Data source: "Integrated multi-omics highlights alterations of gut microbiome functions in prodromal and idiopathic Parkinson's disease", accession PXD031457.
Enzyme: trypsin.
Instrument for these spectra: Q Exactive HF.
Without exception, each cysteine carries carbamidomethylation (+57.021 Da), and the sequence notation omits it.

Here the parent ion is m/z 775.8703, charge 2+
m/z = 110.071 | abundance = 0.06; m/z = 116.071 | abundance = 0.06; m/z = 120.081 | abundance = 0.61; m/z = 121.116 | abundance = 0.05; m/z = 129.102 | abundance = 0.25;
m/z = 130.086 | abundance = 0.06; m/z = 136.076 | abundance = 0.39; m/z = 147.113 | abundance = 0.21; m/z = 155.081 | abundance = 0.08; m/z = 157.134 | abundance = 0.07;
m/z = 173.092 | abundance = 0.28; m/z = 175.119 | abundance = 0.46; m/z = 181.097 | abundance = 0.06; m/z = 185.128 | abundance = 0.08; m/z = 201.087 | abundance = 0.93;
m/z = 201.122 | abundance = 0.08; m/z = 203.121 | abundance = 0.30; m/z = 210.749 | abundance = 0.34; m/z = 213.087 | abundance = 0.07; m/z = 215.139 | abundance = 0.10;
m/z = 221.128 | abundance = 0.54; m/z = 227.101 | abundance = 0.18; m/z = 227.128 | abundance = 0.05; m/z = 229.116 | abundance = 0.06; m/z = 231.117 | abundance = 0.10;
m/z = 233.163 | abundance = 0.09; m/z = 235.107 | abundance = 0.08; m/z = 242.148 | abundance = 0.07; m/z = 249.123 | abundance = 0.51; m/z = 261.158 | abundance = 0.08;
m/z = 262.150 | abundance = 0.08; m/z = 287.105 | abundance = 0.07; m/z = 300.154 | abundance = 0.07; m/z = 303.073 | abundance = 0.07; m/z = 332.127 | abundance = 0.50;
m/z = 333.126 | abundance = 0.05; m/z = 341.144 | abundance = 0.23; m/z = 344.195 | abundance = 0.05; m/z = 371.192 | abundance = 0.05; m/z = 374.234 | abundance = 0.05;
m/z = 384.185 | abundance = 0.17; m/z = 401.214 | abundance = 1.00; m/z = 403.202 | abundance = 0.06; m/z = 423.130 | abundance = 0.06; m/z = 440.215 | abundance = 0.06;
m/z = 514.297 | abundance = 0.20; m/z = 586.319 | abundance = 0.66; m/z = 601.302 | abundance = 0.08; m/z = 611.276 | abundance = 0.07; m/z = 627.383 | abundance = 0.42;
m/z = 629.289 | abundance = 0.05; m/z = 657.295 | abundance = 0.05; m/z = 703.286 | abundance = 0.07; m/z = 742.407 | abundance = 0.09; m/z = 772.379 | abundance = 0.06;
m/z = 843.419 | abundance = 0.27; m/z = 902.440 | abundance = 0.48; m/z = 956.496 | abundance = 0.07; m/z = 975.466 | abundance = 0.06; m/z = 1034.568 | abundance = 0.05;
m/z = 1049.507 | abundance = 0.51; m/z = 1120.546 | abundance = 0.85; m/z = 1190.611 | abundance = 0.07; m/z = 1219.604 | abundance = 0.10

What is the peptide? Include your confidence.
{"AEMVAFCDIIPER": "99%"}

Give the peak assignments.
F immonium 120.081
a2+ 173.092
y1+ 175.119
b2+ 201.087
internal DI-CO 201.122
internal MV-CO 203.121
internal PE 227.101
internal DI 229.116
internal MV 231.117
b3+ 332.127
b3+ isotope 333.126
y3-NH3+ 384.185
y3+ 401.214
internal FCD 423.130
y4+ 514.297
y10-H2O++ 601.302
y5+ 627.383
y6+ 742.407
y7+ 902.440
y8+ 1049.507
y9+ 1120.546
y10+ 1219.604

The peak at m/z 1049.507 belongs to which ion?
m/z: 1049.507 | Ion: y8+ | Description: the last 8 residues (FCDIIPER), charge 1+

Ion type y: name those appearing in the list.
y1, y3, y4, y5, y6, y7, y8, y9 and y10.